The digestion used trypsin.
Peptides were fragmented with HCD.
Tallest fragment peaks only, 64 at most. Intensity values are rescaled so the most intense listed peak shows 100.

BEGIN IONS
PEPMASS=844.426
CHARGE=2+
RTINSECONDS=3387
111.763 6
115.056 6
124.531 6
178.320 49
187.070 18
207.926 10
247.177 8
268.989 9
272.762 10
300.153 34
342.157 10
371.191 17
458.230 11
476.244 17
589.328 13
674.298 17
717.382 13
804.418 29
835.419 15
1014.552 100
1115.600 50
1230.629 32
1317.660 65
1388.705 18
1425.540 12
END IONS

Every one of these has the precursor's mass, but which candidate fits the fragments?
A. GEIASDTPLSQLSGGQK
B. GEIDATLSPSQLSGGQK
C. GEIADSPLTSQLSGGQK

A
Matching the b and y ions to the spectrum gives 13 for A, 7 for B and 10 for C.

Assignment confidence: confident, 99%
Peak labels: 187.070 -> b(2) | 300.153 -> b(3) | 371.191 -> b(4) | 476.244 -> y(5) | 589.328 -> y(6) | 674.298 -> b(7) | 717.382 -> y(7) | 804.418 -> y(8) | 835.419 -> precursor-H2O(2+) | 1014.552 -> y(10) | 1115.600 -> y(11) | 1230.629 -> y(12) | 1317.660 -> y(13) | 1388.705 -> y(14)